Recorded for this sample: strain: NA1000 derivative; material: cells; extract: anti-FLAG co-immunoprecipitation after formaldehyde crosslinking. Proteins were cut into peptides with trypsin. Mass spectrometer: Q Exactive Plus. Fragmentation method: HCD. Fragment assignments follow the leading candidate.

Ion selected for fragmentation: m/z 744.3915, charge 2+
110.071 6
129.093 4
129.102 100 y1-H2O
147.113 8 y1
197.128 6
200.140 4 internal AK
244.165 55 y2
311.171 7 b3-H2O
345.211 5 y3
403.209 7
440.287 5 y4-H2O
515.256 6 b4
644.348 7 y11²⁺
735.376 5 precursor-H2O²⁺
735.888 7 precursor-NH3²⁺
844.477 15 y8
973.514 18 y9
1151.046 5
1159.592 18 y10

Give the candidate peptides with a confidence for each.
EAKWEGTIDLTPK
Probability correct: 99%

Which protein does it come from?
Large ribosomal subunit protein bL21 (rplU, Q9ABB2), residues 107 to 119.

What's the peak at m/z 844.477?
m/z 844.477 = y8; the last 8 residues (GTIDLTPK), charge 1+.

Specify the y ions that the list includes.
y1, y2, y3, y8, y9, y10 and y11.

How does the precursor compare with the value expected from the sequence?
The error is +1.1 ppm, given a calculated m/z of 744.3907.